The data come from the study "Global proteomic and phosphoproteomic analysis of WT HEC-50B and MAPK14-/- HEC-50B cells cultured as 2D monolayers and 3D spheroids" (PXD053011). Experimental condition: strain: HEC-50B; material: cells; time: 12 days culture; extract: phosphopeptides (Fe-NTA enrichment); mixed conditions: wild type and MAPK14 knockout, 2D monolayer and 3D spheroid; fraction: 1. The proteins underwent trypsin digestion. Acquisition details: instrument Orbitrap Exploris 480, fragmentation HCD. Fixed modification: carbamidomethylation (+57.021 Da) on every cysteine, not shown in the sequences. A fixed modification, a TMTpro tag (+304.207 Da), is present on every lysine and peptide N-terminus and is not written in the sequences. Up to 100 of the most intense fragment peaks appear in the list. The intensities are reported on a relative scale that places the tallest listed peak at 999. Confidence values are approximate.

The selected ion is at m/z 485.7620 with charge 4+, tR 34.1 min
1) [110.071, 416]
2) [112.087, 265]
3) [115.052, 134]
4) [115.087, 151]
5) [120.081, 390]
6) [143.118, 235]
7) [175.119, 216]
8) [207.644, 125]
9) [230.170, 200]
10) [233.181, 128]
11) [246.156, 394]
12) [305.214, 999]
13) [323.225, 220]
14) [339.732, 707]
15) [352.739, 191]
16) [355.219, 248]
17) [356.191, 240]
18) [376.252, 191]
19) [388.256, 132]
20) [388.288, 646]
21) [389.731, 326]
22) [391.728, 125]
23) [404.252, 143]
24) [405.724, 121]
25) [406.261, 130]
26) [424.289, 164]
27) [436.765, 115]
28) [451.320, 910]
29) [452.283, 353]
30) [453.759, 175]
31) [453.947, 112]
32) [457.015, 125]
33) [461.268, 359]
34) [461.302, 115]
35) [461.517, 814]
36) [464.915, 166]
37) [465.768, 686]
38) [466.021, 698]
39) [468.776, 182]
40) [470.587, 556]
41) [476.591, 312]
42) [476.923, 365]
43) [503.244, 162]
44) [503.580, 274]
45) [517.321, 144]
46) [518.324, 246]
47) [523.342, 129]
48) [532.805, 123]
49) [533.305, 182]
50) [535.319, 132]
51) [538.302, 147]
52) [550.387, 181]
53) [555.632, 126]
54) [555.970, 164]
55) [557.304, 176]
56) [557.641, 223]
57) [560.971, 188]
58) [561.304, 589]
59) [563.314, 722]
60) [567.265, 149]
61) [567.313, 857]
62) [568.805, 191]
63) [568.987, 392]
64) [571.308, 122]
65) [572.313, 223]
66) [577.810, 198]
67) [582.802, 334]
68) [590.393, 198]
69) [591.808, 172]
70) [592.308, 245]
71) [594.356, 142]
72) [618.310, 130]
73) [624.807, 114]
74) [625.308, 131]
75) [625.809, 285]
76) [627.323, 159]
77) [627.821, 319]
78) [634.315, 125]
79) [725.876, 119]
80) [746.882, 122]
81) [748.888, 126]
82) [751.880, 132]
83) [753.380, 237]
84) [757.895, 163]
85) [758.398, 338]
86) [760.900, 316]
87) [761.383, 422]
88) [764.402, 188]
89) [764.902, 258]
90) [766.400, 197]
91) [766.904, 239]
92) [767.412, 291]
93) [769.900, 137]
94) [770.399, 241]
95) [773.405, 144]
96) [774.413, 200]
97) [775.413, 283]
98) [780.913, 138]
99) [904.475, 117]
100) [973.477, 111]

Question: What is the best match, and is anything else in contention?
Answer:
1) FTRS(ph)QEEARK 95%

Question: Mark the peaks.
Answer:
| m/z | ion |
|---|---|
| 305.214 | tag ion |
| 451.320 | y1 |
| 567.313 | y7-98^2 |
| 339.732 | y3^2 |
| 120.081 | imm. F |
| 461.268 | parent-98^4 |
| 452.283 | b1 |
| 582.802 | b7-98^2 |
| 389.731 | b4-98^2 |
| 112.087 | imm. R-17 |
| 355.219 | b3^2 |
| 590.393 | y2-17 |
| 468.776 | y5^2 |
| 453.759 | b5-98^2 |
| 424.289 | a1 |
| 567.265 | b6^2 |
| 404.252 | y4^2 |
| 535.319 | b2-18 |
| 532.805 | y6^2 |

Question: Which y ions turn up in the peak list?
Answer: y1, y3, y4, y5 and y6.

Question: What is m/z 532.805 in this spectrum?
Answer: Ion: y6^2. m/z: 532.805. Corresponds to the last 6 residues (QEEARK), charge 2+.

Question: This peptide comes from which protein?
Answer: Apoptotic chromatin condensation inducer in the nucleus (ACIN1, Q9UKV3), residues 340 to 349.